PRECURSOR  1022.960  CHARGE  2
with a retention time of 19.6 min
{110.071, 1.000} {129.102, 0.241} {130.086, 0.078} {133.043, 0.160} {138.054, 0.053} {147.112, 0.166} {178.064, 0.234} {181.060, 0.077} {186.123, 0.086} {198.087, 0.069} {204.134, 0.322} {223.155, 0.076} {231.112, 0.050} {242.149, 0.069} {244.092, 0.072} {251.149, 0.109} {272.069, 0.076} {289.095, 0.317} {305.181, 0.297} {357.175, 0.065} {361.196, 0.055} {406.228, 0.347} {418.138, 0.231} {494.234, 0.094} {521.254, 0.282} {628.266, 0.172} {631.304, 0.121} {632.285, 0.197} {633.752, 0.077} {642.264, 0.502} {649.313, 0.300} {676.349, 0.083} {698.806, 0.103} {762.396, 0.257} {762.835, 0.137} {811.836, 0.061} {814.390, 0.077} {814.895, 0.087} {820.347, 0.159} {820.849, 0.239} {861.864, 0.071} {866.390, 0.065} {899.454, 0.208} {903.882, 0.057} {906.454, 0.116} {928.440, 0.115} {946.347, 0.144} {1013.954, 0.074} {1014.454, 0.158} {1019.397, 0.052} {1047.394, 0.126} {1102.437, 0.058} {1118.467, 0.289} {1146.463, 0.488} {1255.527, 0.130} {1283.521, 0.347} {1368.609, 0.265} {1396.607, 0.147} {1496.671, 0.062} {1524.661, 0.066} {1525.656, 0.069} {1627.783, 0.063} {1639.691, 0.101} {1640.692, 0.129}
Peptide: C[+57.0215]QEPC[+57.0215]RDTVHIQDTTGK
Assignment confidence: 99%
Close rivals: none close
Modified residues: carbamidomethylation on C1 and carbamidomethylation on C5 | Bond coverage: 12 of 16 | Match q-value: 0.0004 | Precursor neutral mass: 2043.905 Da | Order not shown by the fragments: C1-Q2, P4-D7
Annotation:
147.112 y1
204.134 y2
305.181 y3
406.228 y4
521.254 y5
649.313 y6
762.396 y7
899.454 y8
1627.783 y14
814.390 y14^2
289.095 b2
418.138 b3
946.347 b7
1047.394 b8
1146.463 b9
1283.521 b10
642.264 b10^2
1396.607 b11
698.806 b11^2
1524.661 b12
762.835 b12^2
1639.691 b13
820.347 b13^2
129.102 y1-18
130.086 y1-17
186.123 y2-18
631.304 y6-18
632.285 y6-17
272.069 b2-17
633.752 b10-17^2
811.836 b13-17^2
861.864 b14-18^2
133.043 a1
1019.397 a8
1118.467 a9
1255.527 a10
1368.609 a11
1496.671 a12
1013.954 p-18^2
1014.454 p-17^2
223.155 internal HI-28
242.149 internal IQ
244.092 internal QD
251.149 internal HI
357.175 internal IQD
494.234 internal HIQD
110.071 immonium H
814.895 y14^2 13C
820.849 b13^2 13C
1525.656 b12 13C
1640.692 b13 13C

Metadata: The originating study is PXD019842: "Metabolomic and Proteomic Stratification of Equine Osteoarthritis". Sample source (organism): Equus caballus. Conditions of this sample: material: synovial fluid; extract: ProteoMiner depleted. Proteolytic enzyme: trypsin. Spectra from Q Exactive.